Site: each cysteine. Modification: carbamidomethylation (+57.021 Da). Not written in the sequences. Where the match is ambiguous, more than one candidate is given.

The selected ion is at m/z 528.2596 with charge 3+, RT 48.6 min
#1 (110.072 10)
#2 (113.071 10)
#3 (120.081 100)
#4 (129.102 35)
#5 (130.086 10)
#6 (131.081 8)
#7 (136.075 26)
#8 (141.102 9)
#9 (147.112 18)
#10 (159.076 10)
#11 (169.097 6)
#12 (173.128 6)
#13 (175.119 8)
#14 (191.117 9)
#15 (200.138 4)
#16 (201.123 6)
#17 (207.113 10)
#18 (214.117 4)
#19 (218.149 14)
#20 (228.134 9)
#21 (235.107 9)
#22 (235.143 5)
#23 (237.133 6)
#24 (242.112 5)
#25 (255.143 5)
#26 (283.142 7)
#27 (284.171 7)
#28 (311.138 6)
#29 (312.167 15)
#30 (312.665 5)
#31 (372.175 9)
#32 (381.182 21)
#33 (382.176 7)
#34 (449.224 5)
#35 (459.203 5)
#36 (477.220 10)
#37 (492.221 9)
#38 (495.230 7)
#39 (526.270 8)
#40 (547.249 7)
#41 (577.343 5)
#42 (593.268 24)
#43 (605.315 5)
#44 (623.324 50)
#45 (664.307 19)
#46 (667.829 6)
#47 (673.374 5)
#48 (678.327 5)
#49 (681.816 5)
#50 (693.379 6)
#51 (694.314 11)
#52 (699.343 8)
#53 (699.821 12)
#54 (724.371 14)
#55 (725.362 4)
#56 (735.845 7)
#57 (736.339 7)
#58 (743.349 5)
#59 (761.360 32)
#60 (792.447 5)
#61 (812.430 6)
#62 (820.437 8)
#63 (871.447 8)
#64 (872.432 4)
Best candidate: TGTAYAFFTPGNAHK
Probability: 0.99
Formula: C73H103N19O21 | Error: -0.4 ppm | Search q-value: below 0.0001 | Source protein: RNA helicase (A0A7M7QA35) | Precursor neutral mass: 1581.757 Da | Order not shown by the fragments: T1-G2, T3-F7, G11-A13
Ions assigned:
mz,ion
110.072,imm. H
120.081,imm. F
129.102,y1-18
130.086,y1-17
131.081,a2
136.075,imm. Y
147.112,y1
159.076,b2
207.113,internal AY-28
235.107,internal AY
242.112,b3-18
284.171,y2
312.167,y6^2+
382.176,internal YAF
477.220,internal PGNAH
526.270,y5
547.249,b6-18
623.324,y6
694.314,b7-18
724.371,y7
871.447,y8

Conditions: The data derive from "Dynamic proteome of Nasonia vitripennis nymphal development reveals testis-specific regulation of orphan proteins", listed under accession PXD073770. Source species: Nasonia vitripennis. Protein cleavage by trypsin. Tandem mass spectra were obtained on Q Exactive HF.